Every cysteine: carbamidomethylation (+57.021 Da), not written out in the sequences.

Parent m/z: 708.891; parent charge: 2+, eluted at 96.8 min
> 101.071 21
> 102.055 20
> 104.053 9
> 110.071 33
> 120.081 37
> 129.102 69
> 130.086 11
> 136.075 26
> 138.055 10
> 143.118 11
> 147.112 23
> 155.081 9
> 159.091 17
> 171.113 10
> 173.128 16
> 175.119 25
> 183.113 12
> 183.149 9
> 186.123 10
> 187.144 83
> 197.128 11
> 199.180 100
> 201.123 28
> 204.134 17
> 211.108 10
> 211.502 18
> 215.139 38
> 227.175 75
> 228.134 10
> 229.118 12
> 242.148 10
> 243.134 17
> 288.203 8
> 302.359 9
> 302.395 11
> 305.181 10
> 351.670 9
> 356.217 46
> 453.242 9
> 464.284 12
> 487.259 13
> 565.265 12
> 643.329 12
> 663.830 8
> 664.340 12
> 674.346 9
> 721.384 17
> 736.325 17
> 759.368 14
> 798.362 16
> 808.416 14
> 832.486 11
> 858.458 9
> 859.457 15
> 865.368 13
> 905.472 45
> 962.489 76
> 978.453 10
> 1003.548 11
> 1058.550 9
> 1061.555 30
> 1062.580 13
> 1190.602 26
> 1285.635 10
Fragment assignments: 102.055 [imm(E)]; 120.081 [imm(F)]; 129.102 [y1-H2O]; 130.086 [y1-NH3]; 143.118 [LG-CO internal]; 147.112 [y1]; 155.081 [GP internal]; 171.113 [LG internal]; 186.123 [y2-H2O]; 199.180 [a2]; 201.123 [EV-CO internal]; 204.134 [y2]; 211.108 [EV-H2O internal]; 215.139 [IE-CO internal]; 227.175 [b2]; 229.118 [EV internal]; 243.134 [IE internal]; 356.217 [b3]; 453.242 [y9++]; 464.284 [y4]; 721.384 [y7]; 808.416 [y8]; 905.472 [y9]; 962.489 [y10]; 1061.555 [y11]; 1190.602 [y12]
Proposed peptides:
- LIEVGPSGAQ(+0.98)FLGK, 0.95
PTMs: deamidation on Q10
Formula: C65H105N15O20
Bond coverage: 9 of 13
Measured neutral mass: 1415.767 Da

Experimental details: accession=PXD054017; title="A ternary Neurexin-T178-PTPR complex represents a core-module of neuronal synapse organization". Organisms in this study: Mus musculus and Rattus norvegicus. The sample: material: brain membrane fraction; treatment: none (input membranes); method: Q Exactive HF-X, HCD top25. For digestion, trypsin was used. Peptide fragmentation: HCD.